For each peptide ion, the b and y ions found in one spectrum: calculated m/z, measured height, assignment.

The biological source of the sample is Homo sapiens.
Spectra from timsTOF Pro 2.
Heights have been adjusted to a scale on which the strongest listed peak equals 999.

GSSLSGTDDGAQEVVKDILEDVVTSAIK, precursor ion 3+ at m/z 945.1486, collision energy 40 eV
345.177 583 b4
432.209 999 b5
489.230 416 b6
519.314 577 y5
618.382 496 y6
705.305 285 b8
715.909 267 y13++
717.451 279 y7
765.443 577 y14++
814.977 608 y15++
820.332 397 b9
832.477 577 y8
880.421 670 b18++
943.528 490 y17++
961.520 316 y9
979.046 502 y18++
1007.557 571 y19++
1065.070 211 y20++
1074.604 323 y10
1122.584 776 y21++
1173.108 682 y22++
1201.619 292 y23++
1208.590 682 b24++
1245.135 360 y24++
1301.677 335 y25++
1302.715 199 y12
1304.560 534 b14
1345.193 645 y26++
1403.629 391 b15

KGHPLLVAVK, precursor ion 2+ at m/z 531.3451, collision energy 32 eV
147.113 83 y1
533.319 999 b5
646.404 601 b6
739.508 749 y7
745.472 564 b7
816.509 444 b8
915.577 426 b9

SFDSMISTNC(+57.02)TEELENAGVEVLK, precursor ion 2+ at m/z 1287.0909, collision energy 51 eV
568.207 420 b5
644.398 942 y6
715.435 738 y7
768.323 488 b7
829.478 999 y8
958.520 340 y9
1071.604 488 y10
1430.737 670 y13

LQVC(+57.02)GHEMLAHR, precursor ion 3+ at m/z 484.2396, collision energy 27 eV
242.150 336 b2
312.178 355 y2
383.215 153 y3
447.224 469 y7++
475.735 431 y8++
478.210 38 b8++
496.299 381 y4
555.750 999 y9++
605.284 690 y10++
627.340 168 y5
669.314 366 y11++
756.382 282 y6
893.441 248 y7
950.463 370 y8
1110.493 214 y9

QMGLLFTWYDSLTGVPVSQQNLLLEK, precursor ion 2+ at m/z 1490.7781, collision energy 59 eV
389.239 509 y3
502.324 909 y4
543.296 819 b5
615.408 390 y5
690.364 599 b6
729.451 669 y6
791.412 759 b7
857.509 529 y7
977.491 569 b8
985.568 999 y8
1072.600 220 y9
1140.555 330 b9
1255.582 250 b10
1268.721 679 y11
1367.789 450 y12
1424.811 549 y13
1525.858 300 y14
1638.943 759 y15

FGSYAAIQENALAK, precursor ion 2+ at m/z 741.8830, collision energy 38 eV
331.234 582 y3
516.314 999 y5
526.230 504 b5
597.267 737 b6
645.357 718 y6
710.351 640 b7
773.415 970 y7
886.499 650 y8
957.536 233 y9
1028.573 475 y10
1336.653 271 b13

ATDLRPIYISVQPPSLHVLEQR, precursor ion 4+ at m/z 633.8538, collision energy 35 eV
391.219 447 y6++
432.220 389 y3
491.277 393 y8++
539.804 497 y9++
545.304 180 y4
557.304 376 b5
565.814 280 b10++
588.330 999 y10++
644.373 364 y5
652.359 610 y11++
745.410 489 y13++
767.441 619 b7
781.432 334 y6
801.952 272 y14++
930.504 890 b8
981.548 205 y8
1043.588 318 b9
1078.600 343 y9
1130.620 163 b10
1175.653 142 y10
1229.689 343 b11